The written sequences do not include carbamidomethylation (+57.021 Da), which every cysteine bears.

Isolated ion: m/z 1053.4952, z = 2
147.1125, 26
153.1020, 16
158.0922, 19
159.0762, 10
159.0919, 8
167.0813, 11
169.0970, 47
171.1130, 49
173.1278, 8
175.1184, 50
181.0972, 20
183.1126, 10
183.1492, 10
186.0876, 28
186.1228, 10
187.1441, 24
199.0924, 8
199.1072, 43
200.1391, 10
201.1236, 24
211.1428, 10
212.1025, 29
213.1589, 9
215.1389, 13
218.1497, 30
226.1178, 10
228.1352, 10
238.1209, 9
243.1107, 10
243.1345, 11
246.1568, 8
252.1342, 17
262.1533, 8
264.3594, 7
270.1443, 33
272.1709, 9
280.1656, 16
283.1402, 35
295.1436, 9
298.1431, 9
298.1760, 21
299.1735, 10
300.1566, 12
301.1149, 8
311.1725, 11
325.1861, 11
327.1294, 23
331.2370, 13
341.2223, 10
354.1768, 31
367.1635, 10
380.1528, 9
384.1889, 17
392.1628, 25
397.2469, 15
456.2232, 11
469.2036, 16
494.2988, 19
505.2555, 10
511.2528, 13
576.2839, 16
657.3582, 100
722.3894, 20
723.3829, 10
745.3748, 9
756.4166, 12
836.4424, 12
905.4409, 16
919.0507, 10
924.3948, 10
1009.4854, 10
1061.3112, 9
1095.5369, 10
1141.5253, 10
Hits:
1. TPANADVDDLEENPMYLAK	confident, 99%
Modifications: none
Monoisotopic mass: 2104.9623 Da
Precursor error: +6.4 ppm
Share of listed intensity explained: 37%
Source protein: Dynein 16 kDa light chain, flagellar outer arm (Q39592)
Residues: 115-133
Taxon: Chlamydomonas reinhardtii
Order taken from the database: T1-P2, A5-E12, P14-M15
Fragment assignments: y1 at 147.1125, a2 at 171.1130, b2-H2O at 181.0972, b2 at 199.1072, y2-H2O at 200.1391, y2-NH3 at 201.1236, y2 at 218.1497, b3-H2O at 252.1342, b3 at 270.1443, internal PAN at 283.1402, internal NAD at 301.1149, y3 at 331.2370, internal PANA at 354.1768, b4-NH3 at 367.1635, b4 at 384.1889, internal PMY at 392.1628, internal PANAD at 469.2036, y4 at 494.2988, internal PMYLA at 576.2839, y6 at 722.3894, y7 at 836.4424

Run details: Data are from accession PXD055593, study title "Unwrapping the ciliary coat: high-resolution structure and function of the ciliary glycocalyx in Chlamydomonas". Species: Chlamydomonas reinhardtii. Peptides were generated by digestion with trypsin. The instrument in this experiment was Q Exactive HF; ions were fragmented by HCD.